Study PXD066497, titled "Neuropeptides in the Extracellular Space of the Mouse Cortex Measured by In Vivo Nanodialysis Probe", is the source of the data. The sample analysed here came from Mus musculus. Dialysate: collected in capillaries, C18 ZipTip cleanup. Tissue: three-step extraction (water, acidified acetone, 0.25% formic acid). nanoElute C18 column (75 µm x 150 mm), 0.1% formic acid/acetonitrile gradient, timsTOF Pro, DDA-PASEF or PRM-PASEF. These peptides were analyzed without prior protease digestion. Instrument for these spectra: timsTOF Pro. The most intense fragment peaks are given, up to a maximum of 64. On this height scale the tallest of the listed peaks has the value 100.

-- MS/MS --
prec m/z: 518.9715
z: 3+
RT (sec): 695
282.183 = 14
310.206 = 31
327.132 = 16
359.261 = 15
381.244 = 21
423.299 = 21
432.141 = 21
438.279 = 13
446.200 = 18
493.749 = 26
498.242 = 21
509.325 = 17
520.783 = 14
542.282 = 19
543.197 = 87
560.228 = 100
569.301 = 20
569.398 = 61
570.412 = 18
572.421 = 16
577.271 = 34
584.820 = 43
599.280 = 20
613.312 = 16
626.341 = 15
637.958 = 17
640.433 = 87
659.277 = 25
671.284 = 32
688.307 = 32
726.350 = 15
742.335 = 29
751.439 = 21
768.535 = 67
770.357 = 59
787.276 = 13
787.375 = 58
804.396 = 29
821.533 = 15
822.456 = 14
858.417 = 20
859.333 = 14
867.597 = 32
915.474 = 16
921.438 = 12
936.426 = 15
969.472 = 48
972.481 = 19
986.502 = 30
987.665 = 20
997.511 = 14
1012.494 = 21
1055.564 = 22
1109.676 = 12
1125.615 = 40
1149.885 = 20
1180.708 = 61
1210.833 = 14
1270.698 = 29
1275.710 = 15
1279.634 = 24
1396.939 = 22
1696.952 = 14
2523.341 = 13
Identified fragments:
- y3, 359.261
- y5, 569.398
- y6, 640.433
- y7, 768.535
- y8, 867.597
- y10, 1109.676
- b4, 446.200
- b6, 688.307
- b7, 787.375
- b8, 915.474
- b9, 986.502
- b9++, 493.749
- b10++, 542.282
- b6-NH3, 671.284
- b7-NH3, 770.357
- b9-NH3, 969.472
- APLV internal, 381.244
Shortlist:
1. KDMANQVKAPLVLK - 99%
Formula: C69H123N19O19S | Monoisotopic mass: 1553.8963 Da | Mass error: -2.4 ppm | Intensity explained: 36% | From protein: Parkinson disease protein 7 homolog (Park7, Q99LX0) | Protein positions: 175-188 | Species: Mus musculus